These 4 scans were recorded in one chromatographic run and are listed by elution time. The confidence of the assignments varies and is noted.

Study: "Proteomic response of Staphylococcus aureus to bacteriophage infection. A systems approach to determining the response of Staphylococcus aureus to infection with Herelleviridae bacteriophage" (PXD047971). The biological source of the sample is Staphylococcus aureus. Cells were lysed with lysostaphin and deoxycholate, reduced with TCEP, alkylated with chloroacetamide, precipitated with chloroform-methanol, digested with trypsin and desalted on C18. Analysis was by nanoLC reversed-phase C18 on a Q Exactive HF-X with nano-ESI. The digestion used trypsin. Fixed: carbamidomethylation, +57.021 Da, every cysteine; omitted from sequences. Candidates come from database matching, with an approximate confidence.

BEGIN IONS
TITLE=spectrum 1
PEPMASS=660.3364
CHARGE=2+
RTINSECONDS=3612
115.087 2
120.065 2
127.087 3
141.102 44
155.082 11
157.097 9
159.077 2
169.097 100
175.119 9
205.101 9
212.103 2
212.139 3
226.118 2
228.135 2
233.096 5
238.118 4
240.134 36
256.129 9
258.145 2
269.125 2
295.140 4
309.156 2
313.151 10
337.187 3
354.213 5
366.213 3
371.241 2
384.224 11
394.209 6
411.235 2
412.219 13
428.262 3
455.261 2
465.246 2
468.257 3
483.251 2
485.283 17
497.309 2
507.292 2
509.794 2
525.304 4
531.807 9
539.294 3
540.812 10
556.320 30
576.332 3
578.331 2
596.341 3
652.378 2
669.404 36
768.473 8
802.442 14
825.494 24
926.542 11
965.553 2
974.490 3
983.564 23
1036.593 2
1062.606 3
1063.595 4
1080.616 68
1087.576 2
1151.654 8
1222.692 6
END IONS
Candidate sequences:
- TMIGDPSQTITR (long shot, 35%)
Assigned peaks: 175.119 y1, 205.101 a2, 233.096 b2, 371.241 y3-18, 802.442 y7, 974.490 y9, 1087.576 y10

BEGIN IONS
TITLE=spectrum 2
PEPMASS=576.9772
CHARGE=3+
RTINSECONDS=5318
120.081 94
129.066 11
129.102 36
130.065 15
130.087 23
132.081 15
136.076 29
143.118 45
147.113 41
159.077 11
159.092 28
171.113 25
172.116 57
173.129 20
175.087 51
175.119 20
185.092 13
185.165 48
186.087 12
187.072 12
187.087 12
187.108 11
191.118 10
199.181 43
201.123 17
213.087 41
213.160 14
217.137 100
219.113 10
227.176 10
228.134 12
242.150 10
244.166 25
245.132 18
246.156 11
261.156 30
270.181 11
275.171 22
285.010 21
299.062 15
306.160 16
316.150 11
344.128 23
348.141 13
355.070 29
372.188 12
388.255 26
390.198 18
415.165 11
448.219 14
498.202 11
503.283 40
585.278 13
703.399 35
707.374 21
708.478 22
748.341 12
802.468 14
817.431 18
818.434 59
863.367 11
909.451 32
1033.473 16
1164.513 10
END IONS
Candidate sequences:
- LIPDMATGQVSIDLGAK (very likely, 90%)
Formula: C75H129N19O25S
Calculated mass: 1727.9128 Da
Share of listed intensity explained: 22%
Residues the ladder does not order: P3-Q9, S11-I12, G15-A16
Assigned peaks: 129.102 y1-18, 130.087 y1-17, 147.113 y1, 199.181 a2, 201.123 y2-17, 227.176 b2, 275.171 y3, 388.255 y4, 503.283 y5, 703.399 y7, 802.468 y8, 909.451 b9-18

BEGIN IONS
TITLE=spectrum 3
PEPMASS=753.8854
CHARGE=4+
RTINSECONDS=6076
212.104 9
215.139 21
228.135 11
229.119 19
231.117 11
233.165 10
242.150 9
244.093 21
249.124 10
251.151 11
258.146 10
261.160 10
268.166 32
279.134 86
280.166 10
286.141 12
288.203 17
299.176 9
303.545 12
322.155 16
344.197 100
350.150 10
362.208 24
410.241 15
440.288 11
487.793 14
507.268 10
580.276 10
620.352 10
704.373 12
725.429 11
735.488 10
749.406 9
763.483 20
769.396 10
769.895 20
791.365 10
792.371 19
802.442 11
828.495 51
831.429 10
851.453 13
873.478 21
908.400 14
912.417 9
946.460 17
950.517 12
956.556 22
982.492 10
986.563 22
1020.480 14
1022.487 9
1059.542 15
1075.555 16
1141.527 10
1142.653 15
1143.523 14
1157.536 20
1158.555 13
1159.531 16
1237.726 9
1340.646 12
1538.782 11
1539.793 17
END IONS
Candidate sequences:
- ALAAGGHAVMLGSLLAGTEESPGATEIFQGR as its M+1 isotope (toss-up, 60%)
Assigned peaks: 507.268 y4, 620.352 y5, 749.406 y6, 1075.555 y10

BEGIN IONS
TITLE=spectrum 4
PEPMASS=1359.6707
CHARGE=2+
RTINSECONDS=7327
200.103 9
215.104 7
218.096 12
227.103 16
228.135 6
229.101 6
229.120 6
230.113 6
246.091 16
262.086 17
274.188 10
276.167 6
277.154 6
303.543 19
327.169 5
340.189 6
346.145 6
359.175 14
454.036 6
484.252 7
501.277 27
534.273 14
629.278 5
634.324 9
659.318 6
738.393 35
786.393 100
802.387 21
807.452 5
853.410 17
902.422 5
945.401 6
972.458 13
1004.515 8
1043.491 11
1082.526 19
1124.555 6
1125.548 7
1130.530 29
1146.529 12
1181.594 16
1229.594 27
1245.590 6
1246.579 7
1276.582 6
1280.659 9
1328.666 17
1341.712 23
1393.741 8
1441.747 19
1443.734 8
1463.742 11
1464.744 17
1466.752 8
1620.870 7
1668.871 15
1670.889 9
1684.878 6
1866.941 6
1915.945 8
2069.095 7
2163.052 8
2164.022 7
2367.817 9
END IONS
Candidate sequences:
- NMITGAAQM[Oxidation]DGGILVVSAADGPMPQTR as its M+1 isotope (very likely, 90%)
Formula: C112H189N33O39S3
Calculated mass: 2716.2983 Da
Share of listed intensity explained: 45%
Protein's organism: Staphylococcus aureus
Residues the ladder does not order: N1-M2, T4-A7, Q8-D10, G11-I13, A19-D20, G21-M23, P24-Q25, T26-R27
Assigned peaks: 200.103 internal AQ, 218.096 a2, 228.135 internal GGI, 229.101 internal PM, 230.113 internal QT, 246.091 b2, 276.167 y2, 327.169 internal PQT, 359.175 b3, 484.252 y4-17, 501.277 y4, 659.318 b7, 786.393 y7, 972.458 y9, 1043.491 y10, 1130.530 y11, 1229.594 y12, 1328.666 y13, 1441.747 y14, 1668.871 y17, 1866.941 y19-64